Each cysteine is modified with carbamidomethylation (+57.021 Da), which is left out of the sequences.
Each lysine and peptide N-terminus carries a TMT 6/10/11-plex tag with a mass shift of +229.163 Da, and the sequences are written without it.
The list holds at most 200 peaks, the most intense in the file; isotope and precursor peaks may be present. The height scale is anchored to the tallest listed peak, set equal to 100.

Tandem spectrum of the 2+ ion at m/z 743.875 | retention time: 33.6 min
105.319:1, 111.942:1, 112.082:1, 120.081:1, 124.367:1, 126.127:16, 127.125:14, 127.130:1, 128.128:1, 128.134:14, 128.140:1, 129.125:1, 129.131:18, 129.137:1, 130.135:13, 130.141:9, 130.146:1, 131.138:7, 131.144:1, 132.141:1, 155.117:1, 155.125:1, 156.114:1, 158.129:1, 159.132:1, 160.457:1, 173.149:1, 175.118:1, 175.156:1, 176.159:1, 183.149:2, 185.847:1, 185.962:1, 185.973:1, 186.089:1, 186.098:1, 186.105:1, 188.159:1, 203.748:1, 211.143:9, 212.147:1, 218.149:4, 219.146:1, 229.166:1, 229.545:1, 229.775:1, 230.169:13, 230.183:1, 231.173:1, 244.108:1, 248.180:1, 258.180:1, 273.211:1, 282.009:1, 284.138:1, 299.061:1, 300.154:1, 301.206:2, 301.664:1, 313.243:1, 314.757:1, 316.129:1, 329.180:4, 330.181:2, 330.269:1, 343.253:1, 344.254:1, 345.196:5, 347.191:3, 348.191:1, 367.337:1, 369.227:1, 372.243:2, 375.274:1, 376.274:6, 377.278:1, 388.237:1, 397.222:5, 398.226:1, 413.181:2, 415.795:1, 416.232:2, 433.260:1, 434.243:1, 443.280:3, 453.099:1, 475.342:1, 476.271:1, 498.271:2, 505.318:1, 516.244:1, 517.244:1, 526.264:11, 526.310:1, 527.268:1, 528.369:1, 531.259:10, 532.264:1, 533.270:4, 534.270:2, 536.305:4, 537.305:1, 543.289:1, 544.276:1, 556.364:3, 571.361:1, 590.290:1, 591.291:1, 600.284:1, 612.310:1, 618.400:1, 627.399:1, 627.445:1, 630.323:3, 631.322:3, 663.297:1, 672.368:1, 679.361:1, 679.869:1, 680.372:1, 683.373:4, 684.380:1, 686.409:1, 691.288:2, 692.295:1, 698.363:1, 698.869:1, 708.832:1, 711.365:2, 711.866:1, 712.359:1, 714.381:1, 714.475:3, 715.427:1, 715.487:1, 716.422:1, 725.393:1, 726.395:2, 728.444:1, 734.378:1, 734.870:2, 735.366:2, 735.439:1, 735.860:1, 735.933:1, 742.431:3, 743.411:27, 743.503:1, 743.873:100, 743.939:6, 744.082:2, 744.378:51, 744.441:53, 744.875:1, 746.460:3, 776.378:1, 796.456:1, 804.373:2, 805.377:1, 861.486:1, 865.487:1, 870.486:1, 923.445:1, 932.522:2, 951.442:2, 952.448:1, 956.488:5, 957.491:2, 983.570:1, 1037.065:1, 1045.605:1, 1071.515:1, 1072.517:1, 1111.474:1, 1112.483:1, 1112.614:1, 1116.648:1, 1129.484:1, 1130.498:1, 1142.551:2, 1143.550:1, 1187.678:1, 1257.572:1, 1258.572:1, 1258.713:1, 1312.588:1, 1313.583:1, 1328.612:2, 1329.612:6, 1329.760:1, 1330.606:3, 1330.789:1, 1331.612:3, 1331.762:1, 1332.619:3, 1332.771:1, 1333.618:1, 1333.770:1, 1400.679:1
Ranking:
1) DADCIFCK - near certain
PTMs: only the fixed ones
Intensity explained: 56%
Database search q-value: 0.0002
Protein: HIT family protein (DQK91_03775, A0A6P1ZLZ5)
Position in protein: 4-11
Precursor neutral mass: 1485.735 Da
Peak assignments: Imm-F 120.081, reporter 126.127, reporter 127.125, reporter 127.130, reporter 128.128, reporter 128.134, reporter 128.140, reporter 129.125, reporter 129.131, reporter 129.137, reporter 130.135, reporter 130.141, reporter 130.146, reporter 131.138, reporter 131.144, reporter M+1 132.141, whole tag 230.169, whole tag M+1 231.173, b1 345.196, y1 376.274, y1 M+1 377.278, a2 388.237, b2 416.232, b3 531.259, b3 M+1 532.264, y2 536.305, y2 M+1 537.305, a4 663.297, y3 683.373, y3 M+1 684.380, b4 691.288, b4 M+1 692.295, precursor-H2O^2 734.870, precursor-NH3^2 735.366, precursor^2 743.873, precursor^2 M+1 744.378, precursor^2 M+2 744.875, a5 776.378, y4 796.456, b5 804.373, b5 M+1 805.377, a6 923.445, b6 951.442, b6 M+1 952.448, y5 956.488, y5 M+1 957.491, y6 1071.515, y6 M+1 1072.517, b7 1111.474, b7 M+1 1112.483, y7 1142.551, y7 M+1 1143.550
Probably mixed in: AAAIADQLEK [z=2] - b2 372.243, b3 443.280, y2 505.318, b4 556.364, y3 618.400, b5 627.399, b6 742.431, y4 746.460, y5 861.486, b7 870.486, y6 932.522, b8 983.570, y7 1045.605, b9 1112.614, y8 1116.648, y9 1187.678

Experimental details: Derived from Oceanidesulfovibrio marinus. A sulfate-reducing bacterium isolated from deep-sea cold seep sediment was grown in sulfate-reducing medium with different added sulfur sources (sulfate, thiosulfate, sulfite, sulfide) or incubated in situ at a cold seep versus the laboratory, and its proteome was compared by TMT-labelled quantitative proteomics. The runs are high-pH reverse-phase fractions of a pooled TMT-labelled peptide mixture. Sample details: run type: fraction series; strain: CS1; material: cells. Proteins were subjected to digestion with trypsin. Instrument used: Q Exactive Plus. Fragmentation used: HCD.